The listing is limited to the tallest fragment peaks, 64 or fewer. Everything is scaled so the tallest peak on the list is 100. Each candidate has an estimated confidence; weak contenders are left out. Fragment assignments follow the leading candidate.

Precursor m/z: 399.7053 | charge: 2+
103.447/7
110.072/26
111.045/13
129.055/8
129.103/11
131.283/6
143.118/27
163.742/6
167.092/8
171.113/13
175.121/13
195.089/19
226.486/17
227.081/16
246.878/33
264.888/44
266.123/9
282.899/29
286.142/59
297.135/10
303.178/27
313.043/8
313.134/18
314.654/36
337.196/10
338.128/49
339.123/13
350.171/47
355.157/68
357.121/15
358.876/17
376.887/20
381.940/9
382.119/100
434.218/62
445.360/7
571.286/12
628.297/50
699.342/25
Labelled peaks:
434.218,y4
286.142,y5(2+)
628.297,y6
350.171,y7(2+)
314.654,y6(2+)
303.178,y3
143.118,a2
110.072,H immonium
699.342,y7
195.089,internal GH
175.121,y1
171.113,b2
571.286,y5
266.123,internal AGH
167.092,internal GH-28
Top candidate: VAGHMAGR 0.99
Modifications: none
Chemical formula: C32H55N13O9S
Calculated mass: 797.3966 Da
Error: -0.7 ppm
Explained intensity: 45%
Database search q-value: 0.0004
Taxon: Saccharomyces cerevisiae
Measured neutral mass: 797.396 Da
Order taken from the database: A6-G7

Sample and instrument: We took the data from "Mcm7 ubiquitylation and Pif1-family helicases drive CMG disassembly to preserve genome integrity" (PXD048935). Sample source (organism): Saccharomyces cerevisiae. Recorded for this sample: strain: W303 background; material: cell extract immunoprecipitate; time: mid S-phase; extract: IgG immunoprecipitation, gel lane cut into 40 slices. Digestion was done with trypsin. Which instrument? Orbitrap Exploris 480.